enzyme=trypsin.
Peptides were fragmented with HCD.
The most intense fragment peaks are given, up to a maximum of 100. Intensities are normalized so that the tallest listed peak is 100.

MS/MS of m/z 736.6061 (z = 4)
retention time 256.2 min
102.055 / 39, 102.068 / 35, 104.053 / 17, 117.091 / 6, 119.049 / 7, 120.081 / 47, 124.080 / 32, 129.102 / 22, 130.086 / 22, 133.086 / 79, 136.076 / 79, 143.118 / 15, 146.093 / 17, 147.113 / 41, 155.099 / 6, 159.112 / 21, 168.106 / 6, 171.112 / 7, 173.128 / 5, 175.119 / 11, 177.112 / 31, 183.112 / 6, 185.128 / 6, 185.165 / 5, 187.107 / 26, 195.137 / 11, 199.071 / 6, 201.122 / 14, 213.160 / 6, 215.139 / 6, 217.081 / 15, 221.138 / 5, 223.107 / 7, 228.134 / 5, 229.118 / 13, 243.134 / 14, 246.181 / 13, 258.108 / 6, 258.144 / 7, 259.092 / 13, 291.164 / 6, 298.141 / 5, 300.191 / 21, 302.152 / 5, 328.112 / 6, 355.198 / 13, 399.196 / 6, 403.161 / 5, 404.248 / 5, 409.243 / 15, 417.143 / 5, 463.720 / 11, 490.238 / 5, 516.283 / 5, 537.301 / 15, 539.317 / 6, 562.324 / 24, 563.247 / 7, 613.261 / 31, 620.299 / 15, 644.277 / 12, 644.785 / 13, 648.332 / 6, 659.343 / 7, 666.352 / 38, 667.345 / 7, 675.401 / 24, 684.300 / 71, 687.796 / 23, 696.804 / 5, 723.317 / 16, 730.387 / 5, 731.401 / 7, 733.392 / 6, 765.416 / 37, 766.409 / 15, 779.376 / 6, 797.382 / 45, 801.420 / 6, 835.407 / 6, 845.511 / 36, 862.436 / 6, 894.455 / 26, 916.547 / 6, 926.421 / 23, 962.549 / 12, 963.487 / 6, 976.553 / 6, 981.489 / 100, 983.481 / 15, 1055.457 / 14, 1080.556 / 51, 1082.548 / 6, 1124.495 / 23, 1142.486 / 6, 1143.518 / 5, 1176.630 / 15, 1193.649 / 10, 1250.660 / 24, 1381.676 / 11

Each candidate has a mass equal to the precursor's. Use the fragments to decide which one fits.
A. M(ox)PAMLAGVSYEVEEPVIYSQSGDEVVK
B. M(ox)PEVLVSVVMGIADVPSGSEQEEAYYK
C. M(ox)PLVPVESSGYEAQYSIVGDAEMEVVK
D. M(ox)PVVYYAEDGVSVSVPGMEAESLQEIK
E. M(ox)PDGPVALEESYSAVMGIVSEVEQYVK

E (M(ox)PDGPVALEESYSAVMGIVSEVEQYVK).

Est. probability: 99%
Ion assignments:
  102.055 imm E
  104.053 imm M
  129.102 y1-H2O+
  130.086 y1-NH3+
  136.076 imm Y
  143.118 int. VA-CO
  147.113 y1+
  159.112 int. VS-CO
  171.112 int. VA
  185.128 int. AL
  185.165 int. IV-CO
  187.107 int. VS
  199.071 int. ES-H2O
  201.122 int. EV-CO
  213.160 int. IV
  215.139 int. LE-CO
  217.081 int. ES
  229.118 int. EV
  243.134 int. LE
  246.181 y2+
  258.108 int. EQ
  258.144 int. SAV
  259.092 int. EE
  300.191 int. IVS
  302.152 int. AVM
  409.243 y3+
  417.143 b4+
  537.301 y4+
  613.261 b6+
  620.299 b7-CH4SO+
  648.332 y5-H2O+
  666.352 y5+
  684.300 b7+
  765.416 y6+
  779.376 b8-H2O+
  797.382 b8+
  894.455 y7+
  926.421 b9+
  963.487 y8-H2O+
  981.489 y8+
  1055.457 b10+
  1080.556 y9+
  1124.495 b11-H2O+
  1142.486 b11+
  1176.630 y10-NH3+
  1193.649 y10+
  1250.660 y11+